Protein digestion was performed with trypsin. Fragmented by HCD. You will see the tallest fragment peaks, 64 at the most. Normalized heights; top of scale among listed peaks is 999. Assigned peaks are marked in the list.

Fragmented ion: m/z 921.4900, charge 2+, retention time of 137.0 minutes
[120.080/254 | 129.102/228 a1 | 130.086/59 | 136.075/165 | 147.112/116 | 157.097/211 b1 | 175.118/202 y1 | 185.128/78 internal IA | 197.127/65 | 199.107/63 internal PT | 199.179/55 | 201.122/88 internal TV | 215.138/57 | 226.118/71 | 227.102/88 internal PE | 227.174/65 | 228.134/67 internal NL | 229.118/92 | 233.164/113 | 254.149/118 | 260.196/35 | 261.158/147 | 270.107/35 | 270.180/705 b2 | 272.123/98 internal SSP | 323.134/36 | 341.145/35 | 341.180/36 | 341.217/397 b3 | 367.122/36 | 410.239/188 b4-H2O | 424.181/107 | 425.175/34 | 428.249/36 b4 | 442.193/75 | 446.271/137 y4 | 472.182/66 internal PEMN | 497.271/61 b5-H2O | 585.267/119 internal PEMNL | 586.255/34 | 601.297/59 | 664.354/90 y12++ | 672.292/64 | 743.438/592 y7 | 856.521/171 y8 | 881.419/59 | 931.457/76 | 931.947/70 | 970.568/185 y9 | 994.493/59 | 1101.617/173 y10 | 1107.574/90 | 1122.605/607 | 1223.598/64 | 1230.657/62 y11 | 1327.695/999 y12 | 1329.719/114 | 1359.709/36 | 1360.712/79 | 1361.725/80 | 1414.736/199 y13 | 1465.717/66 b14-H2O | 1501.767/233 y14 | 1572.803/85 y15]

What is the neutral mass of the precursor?
The expression (m/z − 1.00728) × 2 evaluates to 1840.965 Da.

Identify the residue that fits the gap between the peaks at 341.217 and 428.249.
It works out to 87.032, which fits serine (S) (residue mass 87.032).

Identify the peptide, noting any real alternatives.
1. (carb)-IIASSPEMNLPTVSALR (confidence 99%)

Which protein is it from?
Pyrroline-5-carboxylate reductase 2 (PYCR2, Q96C36), residues 30 to 46.

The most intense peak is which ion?
For m/z 1327.695, the assignment is y12: the last 12 residues (PEMNLPTVSALR), charge 1+.